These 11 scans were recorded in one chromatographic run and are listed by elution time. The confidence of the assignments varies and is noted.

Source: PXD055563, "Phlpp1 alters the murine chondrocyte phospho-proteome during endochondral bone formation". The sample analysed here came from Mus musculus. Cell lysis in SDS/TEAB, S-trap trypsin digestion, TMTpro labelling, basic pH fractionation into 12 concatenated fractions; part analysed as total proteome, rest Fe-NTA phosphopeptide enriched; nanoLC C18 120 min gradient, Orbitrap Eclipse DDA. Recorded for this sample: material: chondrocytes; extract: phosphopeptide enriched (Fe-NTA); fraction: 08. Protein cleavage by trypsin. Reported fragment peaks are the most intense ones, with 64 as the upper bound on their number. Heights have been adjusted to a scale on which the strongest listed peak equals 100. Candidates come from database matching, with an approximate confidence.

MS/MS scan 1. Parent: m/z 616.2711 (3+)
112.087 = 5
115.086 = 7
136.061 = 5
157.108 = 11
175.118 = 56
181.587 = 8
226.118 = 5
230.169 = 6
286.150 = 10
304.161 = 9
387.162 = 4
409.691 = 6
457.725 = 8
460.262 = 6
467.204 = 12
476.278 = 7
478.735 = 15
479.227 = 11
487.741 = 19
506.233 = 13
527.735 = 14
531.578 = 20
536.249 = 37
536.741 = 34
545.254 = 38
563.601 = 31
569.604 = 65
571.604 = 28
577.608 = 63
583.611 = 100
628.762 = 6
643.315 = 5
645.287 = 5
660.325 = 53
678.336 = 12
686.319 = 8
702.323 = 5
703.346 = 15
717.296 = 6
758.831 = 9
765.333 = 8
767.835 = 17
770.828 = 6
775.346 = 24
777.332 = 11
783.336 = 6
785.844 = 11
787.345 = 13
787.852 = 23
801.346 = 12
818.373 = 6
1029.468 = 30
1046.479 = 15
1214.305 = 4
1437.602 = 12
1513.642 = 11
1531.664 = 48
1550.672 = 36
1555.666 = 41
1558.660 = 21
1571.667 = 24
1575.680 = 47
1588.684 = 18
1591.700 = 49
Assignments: imm(R-NH3) at 112.087, y1-H2O at 157.108, y1 at 175.118, y2-H2O at 286.150, y2 at 304.161, int DDR at 387.162, y6++ at 409.691, y3 at 460.262, b2 at 476.278, y7-H2O++ at 478.735, y7-NH3++ at 479.227, y7++ at 487.741, y8-H2O++ at 536.249, y8-NH3++ at 536.741, y8++ at 545.254, parent-H3PO4+++ at 583.611, b9-H3PO4++ at 645.287, b4-H3PO4 at 660.325, y5-NH3 at 686.319, y5 at 703.346, b5-H3PO4 at 775.346, b11-H3PO4++ at 787.852, y6-NH3 at 801.346, y6 at 818.373, b7-H3PO4 at 1046.479
Top hit: [+304.2071]-GNS[+79.9663]DDRDNERER
Estimated confidence: confident
Other possibilities: none
Modifications: a TMTpro tag on the N-terminus and phosphorylation on S3; Elemental formula: C61[13C]7H113N24[15N]2O32P; Monoisotopic mass: 1845.7927 Da

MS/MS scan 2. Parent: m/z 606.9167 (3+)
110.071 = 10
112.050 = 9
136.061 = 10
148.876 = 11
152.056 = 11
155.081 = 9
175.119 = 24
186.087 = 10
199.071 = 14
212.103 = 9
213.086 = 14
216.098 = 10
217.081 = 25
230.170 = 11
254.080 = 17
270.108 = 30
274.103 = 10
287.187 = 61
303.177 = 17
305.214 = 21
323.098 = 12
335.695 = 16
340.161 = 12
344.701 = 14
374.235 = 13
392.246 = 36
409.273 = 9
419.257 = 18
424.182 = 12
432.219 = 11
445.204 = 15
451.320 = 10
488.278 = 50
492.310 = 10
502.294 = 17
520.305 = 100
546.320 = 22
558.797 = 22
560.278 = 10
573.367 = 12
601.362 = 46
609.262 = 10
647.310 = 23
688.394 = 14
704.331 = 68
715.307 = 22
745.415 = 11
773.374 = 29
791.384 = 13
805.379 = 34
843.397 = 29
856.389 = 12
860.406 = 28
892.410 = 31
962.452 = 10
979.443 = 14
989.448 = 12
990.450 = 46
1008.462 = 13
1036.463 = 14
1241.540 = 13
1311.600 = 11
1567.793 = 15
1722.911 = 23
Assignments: y2-H2O at 216.098, y2-NH3 at 217.081, y3-NH3 at 274.103, intact tag at 305.214, b1 at 392.246, y5 at 445.204, a2 at 492.310, b2-H2O at 502.294, b2 at 520.305, b5-H3PO4 at 791.384
Top hit: [+304.2071]-SQSS[+79.9663]DSEPDGPGGQS
Estimated confidence: possible
Other possibilities: [+304.2071]-SQSSDS[+79.9663]EPDGPGGQS (unlikely); [+304.2071]-SQS[+79.9663]SDSEPDGPGGQS (unlikely)

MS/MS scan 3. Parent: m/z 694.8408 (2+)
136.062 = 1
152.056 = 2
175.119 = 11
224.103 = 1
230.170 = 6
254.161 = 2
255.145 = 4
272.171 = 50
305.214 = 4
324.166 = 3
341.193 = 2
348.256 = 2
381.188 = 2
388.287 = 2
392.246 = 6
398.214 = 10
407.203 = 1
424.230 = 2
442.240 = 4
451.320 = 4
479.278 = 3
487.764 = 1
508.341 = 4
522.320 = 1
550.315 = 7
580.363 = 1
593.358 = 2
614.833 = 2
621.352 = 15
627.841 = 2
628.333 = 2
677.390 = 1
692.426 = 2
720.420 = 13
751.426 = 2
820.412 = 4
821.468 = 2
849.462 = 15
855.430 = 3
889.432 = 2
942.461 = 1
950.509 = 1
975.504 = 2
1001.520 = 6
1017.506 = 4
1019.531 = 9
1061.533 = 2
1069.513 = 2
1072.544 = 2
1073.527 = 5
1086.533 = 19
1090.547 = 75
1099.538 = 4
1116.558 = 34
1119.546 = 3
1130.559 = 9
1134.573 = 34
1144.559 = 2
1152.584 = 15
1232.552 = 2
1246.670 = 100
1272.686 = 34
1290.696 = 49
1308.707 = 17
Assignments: y1 at 175.119, y2-H2O at 254.161, y2-NH3 at 255.145, y2 at 272.171, intact tag at 305.214, y3-H3PO4 at 341.193, b1 at 392.246, y4-H3PO4 at 442.240, b2 at 479.278, a3 at 522.320, b3 at 550.315, a4 at 593.358, b4 at 621.352, a5 at 692.426, b5 at 720.420, a6 at 821.468, b6 at 849.462, b7 at 950.509, b8-H3PO4 at 1019.531
Top hit: [+304.2071]-SSAAVETS[+79.9663]PR
Estimated confidence: confident
Other possibilities: none
Modifications: a TMTpro tag on the N-terminus and phosphorylation on S8; Elemental formula: C48[13C]7H95N14[15N]2O23P; Monoisotopic mass: 1387.6669 Da

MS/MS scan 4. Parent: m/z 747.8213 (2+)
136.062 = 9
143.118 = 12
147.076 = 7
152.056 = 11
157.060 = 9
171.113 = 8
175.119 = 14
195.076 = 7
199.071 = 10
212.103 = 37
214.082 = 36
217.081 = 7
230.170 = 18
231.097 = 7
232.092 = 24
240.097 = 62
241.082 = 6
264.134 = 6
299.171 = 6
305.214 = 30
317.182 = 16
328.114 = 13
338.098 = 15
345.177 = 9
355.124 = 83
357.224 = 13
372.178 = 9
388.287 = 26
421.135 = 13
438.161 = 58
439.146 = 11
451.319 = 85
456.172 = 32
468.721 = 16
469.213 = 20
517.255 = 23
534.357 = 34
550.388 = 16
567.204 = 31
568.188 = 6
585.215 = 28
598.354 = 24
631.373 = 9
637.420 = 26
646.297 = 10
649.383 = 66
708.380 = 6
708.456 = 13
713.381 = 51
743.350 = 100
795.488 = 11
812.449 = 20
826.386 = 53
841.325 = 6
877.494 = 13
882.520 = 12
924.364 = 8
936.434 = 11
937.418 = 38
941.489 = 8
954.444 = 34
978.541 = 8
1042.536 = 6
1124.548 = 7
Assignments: b2-H3PO4 at 240.097, intact tag at 305.214, b3-H3PO4 at 355.124, y1 at 451.319, b4-H3PO4 at 456.172, y2-CH4SO at 534.357, b5-H3PO4 at 585.215, y2 at 598.354, y3-CH4SO at 649.383, y3 at 713.381, y4 at 812.449, y5-CH4SO at 877.494, y5 at 941.489, y6-CH4SO at 978.541, y6 at 1042.536
Top hit: [+42.0106]-S[+79.9663]QDTEVDM[+15.9949]K[+304.2071]
Estimated confidence: probable
Other possibilities: none
Modifications: acetylation on the N-terminus, phosphorylation on S1, oxidation on M8 and a TMTpro tag on K9; Elemental formula: C51[13C]7H97N12[15N]2O27PS; Monoisotopic mass: 1493.6281 Da

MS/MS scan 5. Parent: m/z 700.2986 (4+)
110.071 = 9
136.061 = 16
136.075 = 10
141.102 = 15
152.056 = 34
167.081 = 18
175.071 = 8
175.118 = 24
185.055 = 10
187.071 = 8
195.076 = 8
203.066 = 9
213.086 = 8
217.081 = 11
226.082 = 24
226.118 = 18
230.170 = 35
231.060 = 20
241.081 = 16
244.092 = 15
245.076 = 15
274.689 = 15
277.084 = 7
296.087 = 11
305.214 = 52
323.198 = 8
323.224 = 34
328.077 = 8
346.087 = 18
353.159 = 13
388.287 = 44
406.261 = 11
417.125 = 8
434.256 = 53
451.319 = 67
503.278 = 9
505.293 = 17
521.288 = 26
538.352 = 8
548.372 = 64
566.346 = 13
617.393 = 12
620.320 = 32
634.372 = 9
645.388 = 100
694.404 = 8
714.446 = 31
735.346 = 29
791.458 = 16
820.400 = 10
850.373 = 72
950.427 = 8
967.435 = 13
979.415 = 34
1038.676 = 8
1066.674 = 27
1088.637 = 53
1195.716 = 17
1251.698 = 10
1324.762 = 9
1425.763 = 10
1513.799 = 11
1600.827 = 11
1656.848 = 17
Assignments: y2++ at 274.689, intact tag at 305.214, int DDD at 346.087, a1 at 406.261, int ADDD at 417.125, b1 at 434.256, y1 at 451.319, b2 at 505.293, y2 at 548.372, y3-H3PO4 at 617.393, b3 at 620.320, y4-H3PO4 at 714.446, b4 at 735.346, b5 at 850.373, b6 at 979.415
Top hit: [+304.2071]-EADDDEEADDDVSEM[+15.9949]PS[+79.9663]PK[+304.2071]
Estimated confidence: confident
Other possibilities: none
Modifications: a TMTpro tag on the N-terminus, oxidation on M15, phosphorylation on S17 and a TMTpro tag on K19; Elemental formula: C98[13C]14H175N22[15N]4O52PS; Monoisotopic mass: 2797.1658 Da

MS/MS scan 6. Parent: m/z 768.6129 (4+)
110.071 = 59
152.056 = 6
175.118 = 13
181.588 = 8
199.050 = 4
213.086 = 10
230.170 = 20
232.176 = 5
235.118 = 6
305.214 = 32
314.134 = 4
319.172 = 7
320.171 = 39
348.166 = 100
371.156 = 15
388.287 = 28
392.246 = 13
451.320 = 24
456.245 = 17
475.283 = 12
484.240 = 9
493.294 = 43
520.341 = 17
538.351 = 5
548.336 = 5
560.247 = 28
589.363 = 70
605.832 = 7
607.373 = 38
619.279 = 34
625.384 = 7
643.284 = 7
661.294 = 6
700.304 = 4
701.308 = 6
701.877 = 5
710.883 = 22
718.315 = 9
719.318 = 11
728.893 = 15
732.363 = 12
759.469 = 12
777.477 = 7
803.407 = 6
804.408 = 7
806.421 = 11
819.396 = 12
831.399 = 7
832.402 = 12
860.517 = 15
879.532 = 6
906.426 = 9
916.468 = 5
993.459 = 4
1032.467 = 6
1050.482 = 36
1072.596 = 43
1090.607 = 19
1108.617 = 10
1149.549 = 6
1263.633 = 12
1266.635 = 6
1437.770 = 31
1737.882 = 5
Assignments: y1 at 175.118, intact tag at 305.214, int PES at 314.134, y3 at 319.172, int PESG at 371.156, b1 at 392.246, b2-H2O at 475.283, b2 at 493.294, y6 at 619.279, y7 at 732.363, b5 at 806.421, y8 at 819.396, y9 at 906.426, y10 at 993.459, y11-H2O at 1032.467, y11 at 1050.482, y12 at 1149.549, b20-H3PO4++ at 1263.633, b11-H3PO4 at 1737.882
Top hit: [+304.2071]-STPESGES[+79.9663]DK[+304.2071]ESVGSSSLGNEGSR
Estimated confidence: possible
Other possibilities: [+304.2071]-STPESGESDK[+304.2071]ES[+79.9663]VGSSSLGNEGSR (unlikely); [+304.2071]-STPES[+79.9663]GESDK[+304.2071]ESVGSSSLGNEGSR (unlikely)

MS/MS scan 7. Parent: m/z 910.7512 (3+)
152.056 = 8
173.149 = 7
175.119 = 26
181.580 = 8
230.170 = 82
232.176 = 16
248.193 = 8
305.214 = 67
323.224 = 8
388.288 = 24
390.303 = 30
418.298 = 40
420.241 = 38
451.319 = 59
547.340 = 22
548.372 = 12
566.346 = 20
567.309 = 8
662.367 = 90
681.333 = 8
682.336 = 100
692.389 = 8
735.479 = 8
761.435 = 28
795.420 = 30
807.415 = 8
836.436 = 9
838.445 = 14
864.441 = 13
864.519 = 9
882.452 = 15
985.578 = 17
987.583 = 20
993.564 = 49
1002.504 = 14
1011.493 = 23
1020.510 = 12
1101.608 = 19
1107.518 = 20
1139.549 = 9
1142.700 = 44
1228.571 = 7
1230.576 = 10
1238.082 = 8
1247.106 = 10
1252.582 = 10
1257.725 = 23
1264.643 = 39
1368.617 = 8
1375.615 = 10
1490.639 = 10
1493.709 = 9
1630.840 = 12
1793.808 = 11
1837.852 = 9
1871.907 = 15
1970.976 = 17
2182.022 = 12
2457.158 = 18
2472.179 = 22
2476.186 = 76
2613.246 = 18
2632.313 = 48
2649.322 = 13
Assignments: y1 at 175.119, intact tag at 305.214, b1 at 420.241, b2 at 567.309, b3 at 682.336, y3 at 735.479, b4 at 795.420, b5-H2O at 864.441, y4 at 864.519, b5 at 882.452, y5 at 993.564, b6 at 1011.493, b7 at 1139.549, y8-H3PO4 at 1264.643, b9 at 1368.617, y10-H3PO4 at 1493.709, y13-H3PO4 at 1837.852
Top hit: [+304.2071]-DFDISEQNDSS[+79.9663]DEEK[+304.2071]QR
Estimated confidence: likely
Other possibilities: [+304.2071]-DFDISEQNDS[+79.9663]SDEEK[+304.2071]QR (unlikely)

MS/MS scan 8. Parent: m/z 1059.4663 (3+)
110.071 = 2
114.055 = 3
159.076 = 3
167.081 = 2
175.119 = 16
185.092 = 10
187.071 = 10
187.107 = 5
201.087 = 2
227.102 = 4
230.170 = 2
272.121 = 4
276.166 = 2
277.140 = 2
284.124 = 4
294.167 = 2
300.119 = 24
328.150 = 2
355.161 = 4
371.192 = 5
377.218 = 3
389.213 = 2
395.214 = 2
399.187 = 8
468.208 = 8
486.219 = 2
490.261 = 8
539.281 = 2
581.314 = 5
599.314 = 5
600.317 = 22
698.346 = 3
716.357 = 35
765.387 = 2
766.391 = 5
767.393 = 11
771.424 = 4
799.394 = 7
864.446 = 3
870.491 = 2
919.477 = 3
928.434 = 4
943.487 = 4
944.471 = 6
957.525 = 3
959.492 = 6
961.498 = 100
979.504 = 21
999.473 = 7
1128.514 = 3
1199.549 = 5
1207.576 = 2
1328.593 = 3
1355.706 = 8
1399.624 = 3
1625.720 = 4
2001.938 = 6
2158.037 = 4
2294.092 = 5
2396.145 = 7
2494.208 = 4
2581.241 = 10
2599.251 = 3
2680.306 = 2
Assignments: imm(H) at 110.071, b1 at 114.055, int AD-CO at 159.076, b2-H2O at 167.081, y1 at 175.119, b2 at 185.092, int AD at 187.071, int VS at 187.107, int EA at 201.087, int PE at 227.102, a3 at 272.121, int HR at 294.167, b3 at 300.119, int PET at 328.150, a4 at 371.192, y3 at 389.213, int THR at 395.214, b4 at 399.187, b5-H2O at 468.208, b5 at 486.219, y4 at 490.261, y6-H2O at 698.346, y6 at 716.357, y7-H3PO4 at 799.394, y8-H3PO4 at 928.434, y9-H3PO4 at 999.473, y10-H3PO4 at 1128.514, y11-H3PO4 at 1199.549, y12-H3PO4 at 1328.593, b13-H3PO4 at 1355.706, y13-H3PO4 at 1399.624, y15-H3PO4 at 1625.720
Top hit: [+42.0106]-AADVSVTHRPPLS[+79.9663]PEAEAEAET[+79.9663]PETVDR
Estimated confidence: probable
Other possibilities: none
Modifications: acetylation on the N-terminus, phosphorylation on S13 and phosphorylation on T22; Elemental formula: C127H204N36O55P2; Monoisotopic mass: 3175.3748 Da

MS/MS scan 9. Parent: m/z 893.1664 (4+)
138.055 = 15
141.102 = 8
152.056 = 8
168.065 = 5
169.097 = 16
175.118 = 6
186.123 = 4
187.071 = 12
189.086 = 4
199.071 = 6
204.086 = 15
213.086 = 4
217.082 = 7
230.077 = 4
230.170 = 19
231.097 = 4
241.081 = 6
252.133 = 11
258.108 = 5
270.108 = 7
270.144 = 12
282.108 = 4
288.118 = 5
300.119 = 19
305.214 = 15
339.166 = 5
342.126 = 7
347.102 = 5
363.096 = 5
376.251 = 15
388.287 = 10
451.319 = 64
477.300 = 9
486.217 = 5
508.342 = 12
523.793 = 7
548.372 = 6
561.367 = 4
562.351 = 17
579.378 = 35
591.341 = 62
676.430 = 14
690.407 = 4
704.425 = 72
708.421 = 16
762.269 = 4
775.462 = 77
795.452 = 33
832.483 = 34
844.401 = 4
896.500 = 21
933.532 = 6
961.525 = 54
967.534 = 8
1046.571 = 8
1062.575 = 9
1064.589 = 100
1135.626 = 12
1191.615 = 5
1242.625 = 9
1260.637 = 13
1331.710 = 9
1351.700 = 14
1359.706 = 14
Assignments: int AP-CO at 141.102, int AP at 169.097, int GE at 187.071, int TS at 189.086, int SE-H2O at 199.071, int ET-H2O at 213.086, int SE at 217.082, int DN at 230.077, int ET at 231.097, int PAT-H2O at 252.133, int EQ at 258.108, int GET-H2O at 270.108, int PAT at 270.144, int GET at 288.118, intact tag at 305.214, int DC[+57.0215]A at 347.102, int SDC[+57.0215] at 363.096, b1 at 376.251, y1 at 451.319, b2 at 477.300, int PATSE at 486.217, y7-H2O++ at 523.793, y2-H2O at 561.367, y2-NH3 at 562.351, y2 at 579.378, b3 at 591.341, a4 at 676.430, y3-H2O at 690.407, b4 at 704.425, y3 at 708.421, b5 at 775.462, y4 at 795.452, b6 at 832.483, y5 at 896.500, a7 at 933.532, b7 at 961.525, y6 at 967.534, y7-H2O at 1046.571, b8 at 1062.575, y7 at 1064.589, y8 at 1135.626, b9 at 1191.615, b10-H3PO4 at 1260.637, y10 at 1351.700, b11-H3PO4 at 1359.706
Top hit: [+304.2071]-ATNLAGETES[+79.9663]VSDC[+57.0215]ADNVSEAPATSEQK[+304.2071]
Estimated confidence: likely
Other possibilities: [+304.2071]-ATNLAGETESVS[+79.9663]DC[+57.0215]ADNVSEAPATSEQK[+304.2071] (unlikely)

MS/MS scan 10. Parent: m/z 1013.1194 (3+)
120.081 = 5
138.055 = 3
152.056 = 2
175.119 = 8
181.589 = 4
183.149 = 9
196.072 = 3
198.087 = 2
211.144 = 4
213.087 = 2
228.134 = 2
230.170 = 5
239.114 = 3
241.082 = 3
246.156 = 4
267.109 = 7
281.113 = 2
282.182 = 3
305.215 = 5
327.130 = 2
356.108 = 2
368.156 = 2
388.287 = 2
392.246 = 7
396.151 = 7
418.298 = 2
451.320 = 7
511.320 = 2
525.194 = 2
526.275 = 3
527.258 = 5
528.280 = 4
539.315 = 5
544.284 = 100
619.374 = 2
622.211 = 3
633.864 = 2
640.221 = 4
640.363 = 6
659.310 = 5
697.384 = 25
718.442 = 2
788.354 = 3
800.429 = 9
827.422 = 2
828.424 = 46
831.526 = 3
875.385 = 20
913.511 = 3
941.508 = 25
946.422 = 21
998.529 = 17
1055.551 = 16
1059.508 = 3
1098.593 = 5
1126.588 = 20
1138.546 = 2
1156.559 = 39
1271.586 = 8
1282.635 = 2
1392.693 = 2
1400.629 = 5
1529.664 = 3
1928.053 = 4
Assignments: imm(F) at 120.081, y1 at 175.119, int PL-CO at 183.149, int PL at 211.144, int DP at 213.087, int LGG at 228.134, y2 at 246.156, int PLA at 282.182, intact tag at 305.215, b1 at 392.246, a2 at 511.320, y5-H2O at 526.275, y5-NH3 at 527.258, b2 at 539.315, y5 at 544.284, b3 at 640.363, y6 at 659.310, b4 at 697.384, y7 at 788.354, a5 at 800.429, b5 at 828.424, y8 at 875.385, a6 at 913.511, b6 at 941.508, y9 at 946.422, b7 at 998.529, b8 at 1055.551, y10 at 1059.508, a9 at 1098.593, b9 at 1126.588, y11-H2O at 1138.546, y11 at 1156.559, y12 at 1271.586, b11-H3PO4 at 1282.635, y13 at 1400.629, y14 at 1529.664
Top hit: [+304.2071]-SFTGMLGGASS[+79.9663]GAEEDPLASEDPSNAR
Estimated confidence: possible
Other possibilities: [+304.2071]-SFTGMLGGAS[+79.9663]SGAEEDPLASEDPSNAR (possible)

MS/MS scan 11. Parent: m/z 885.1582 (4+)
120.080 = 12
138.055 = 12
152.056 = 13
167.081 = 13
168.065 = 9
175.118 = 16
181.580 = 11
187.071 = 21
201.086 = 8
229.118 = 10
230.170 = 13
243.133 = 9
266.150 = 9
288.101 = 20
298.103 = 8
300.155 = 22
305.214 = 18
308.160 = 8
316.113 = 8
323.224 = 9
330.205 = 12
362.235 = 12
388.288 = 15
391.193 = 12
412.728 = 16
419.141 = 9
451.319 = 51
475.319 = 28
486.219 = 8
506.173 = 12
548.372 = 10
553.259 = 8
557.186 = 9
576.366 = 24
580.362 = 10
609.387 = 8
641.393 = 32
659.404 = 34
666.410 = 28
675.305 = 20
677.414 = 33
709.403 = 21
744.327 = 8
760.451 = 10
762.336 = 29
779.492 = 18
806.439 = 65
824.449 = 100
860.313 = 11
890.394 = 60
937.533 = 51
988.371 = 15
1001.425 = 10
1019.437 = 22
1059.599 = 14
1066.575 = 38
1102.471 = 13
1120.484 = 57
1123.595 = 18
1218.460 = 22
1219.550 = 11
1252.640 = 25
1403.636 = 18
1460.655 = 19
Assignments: y1 at 175.118, int EG at 187.071, int EA at 201.086, int EV at 229.118, int IE at 243.133, int EGE-H2O at 298.103, int IEG at 300.155, intact tag at 305.214, int EGE at 316.113, b1 at 362.235, y3 at 391.193, b2 at 475.319, a3 at 548.372, b3 at 576.366, b4-H2O at 659.404, y6-H3PO4 at 675.305, b4 at 677.414, b5-CH4SO at 760.451, y7-H3PO4 at 762.336, b5-H2O at 806.439, b5 at 824.449, y7 at 860.313, y9-H3PO4 at 890.394, b6 at 937.533, y9 at 988.371, y10-H3PO4 at 1019.437, b8-CH4SO at 1059.599, b7 at 1066.575, y11-H3PO4 at 1120.484, b8 at 1123.595, y11 at 1218.460, y12-H3PO4 at 1219.550, b9 at 1252.640, y14-H3PO4 at 1403.636, y15-H3PO4 at 1460.655
Top hit: [+304.2071]-GITTM[+15.9949]IEGELGEVEAEGPSVTEGASSQS[+79.9663]SER
Estimated confidence: likely
Other possibilities: [+304.2071]-GITTM[+15.9949]IEGELGEVEAEGPSVTEGASS[+79.9663]QSSER (unlikely)